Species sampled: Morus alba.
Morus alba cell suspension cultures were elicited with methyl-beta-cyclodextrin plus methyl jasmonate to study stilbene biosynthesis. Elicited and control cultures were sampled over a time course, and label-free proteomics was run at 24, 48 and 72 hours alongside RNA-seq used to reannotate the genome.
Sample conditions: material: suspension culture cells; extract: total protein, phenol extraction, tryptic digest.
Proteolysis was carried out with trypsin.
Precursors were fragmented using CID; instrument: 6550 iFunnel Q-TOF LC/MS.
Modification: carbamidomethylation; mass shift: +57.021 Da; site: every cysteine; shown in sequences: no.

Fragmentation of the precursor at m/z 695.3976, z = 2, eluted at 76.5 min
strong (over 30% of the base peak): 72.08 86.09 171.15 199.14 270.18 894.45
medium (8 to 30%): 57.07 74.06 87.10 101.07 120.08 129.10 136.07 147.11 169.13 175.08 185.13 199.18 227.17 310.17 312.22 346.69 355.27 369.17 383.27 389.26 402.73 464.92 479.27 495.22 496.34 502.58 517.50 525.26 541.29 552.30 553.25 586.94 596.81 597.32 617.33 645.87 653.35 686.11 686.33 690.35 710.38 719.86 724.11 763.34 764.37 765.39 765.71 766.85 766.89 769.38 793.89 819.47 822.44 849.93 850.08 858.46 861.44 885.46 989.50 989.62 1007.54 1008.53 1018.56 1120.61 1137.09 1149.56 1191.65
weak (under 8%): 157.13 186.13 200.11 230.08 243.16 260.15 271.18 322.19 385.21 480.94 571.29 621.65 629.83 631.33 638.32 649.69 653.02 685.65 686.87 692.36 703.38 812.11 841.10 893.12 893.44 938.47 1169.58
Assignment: VVAILNDIEIYK, probable, 90%
PTMs: none
Chemical formula: C65H108N14O19
Calculated mass: 1388.7915 Da
Error: -7.8 ppm
Explained intensity: 47%
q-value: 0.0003
From protein: sulfate adenylyltransferase (L484_013341, W9RXT4)
Position in protein: 163-174
Interpreted peaks: 199.14 -> b2; 86.09 -> imm(L/I); 72.08 -> imm(V); 171.15 -> a2; 270.18 -> b3; 894.45 -> y7; 129.10 -> y1-H2O; 136.07 -> imm(Y); 1191.65 -> y10; 185.13 -> internal AI; 147.11 -> y1; 1007.54 -> y8; 383.27 -> b4; 310.17 -> y2; 355.27 -> a4; 645.87 -> y11²⁺; 87.10 -> imm(L/I) M+1; 1120.61 -> y9; 227.17 -> internal IL; 552.30 -> y4; 496.34 -> b5